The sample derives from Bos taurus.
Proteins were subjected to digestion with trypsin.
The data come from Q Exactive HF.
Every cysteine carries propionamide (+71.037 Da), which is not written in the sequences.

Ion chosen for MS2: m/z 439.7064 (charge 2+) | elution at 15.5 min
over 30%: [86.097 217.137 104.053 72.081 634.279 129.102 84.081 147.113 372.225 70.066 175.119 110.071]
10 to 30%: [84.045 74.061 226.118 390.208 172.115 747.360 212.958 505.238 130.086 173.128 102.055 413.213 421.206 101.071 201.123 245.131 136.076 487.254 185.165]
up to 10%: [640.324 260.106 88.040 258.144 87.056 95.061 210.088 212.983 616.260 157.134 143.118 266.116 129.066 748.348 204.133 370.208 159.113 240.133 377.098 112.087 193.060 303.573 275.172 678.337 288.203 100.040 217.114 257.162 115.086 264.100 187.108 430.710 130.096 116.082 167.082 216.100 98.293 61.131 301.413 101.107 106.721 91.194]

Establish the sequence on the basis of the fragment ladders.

A precursor at m/z 439.7064 with charge 2+ means a neutral mass of 877.398 Da.

y series read C-terminus first; origin at water plus a proton (19.018):
y1 175.119: +156.101 = R
y3 390.208: +215.089 = a gap that fits N + T, or Q + S (order open)
y4 505.238: +115.030 = D
y5 634.279: +129.041 = E
y6 747.360: +113.081 = L/I
Remaining mass between the last y ion and MH+: 131.05 = M

Together the steps give MLED(215.089 Da)R, with each open stretch written as its mass. I and L are not distinguished.

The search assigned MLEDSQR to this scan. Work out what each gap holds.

215.089 Da is SQ, whose residues add up to 215.091.
Calculated mass 877.396 Da; observed 877.398 Da.

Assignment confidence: 0.99
Annotated peaks: 84.045 imm(E-18), 86.097 imm(L/I), 88.040 imm(D), 101.071 imm(Q), 102.055 imm(E), 104.053 imm(M), 112.087 imm(R-17), 175.119 y1, 217.137 a2, 245.131 b2, 390.208 y3, 505.238 y4, 616.260 y5-18, 634.279 y5, 747.360 y6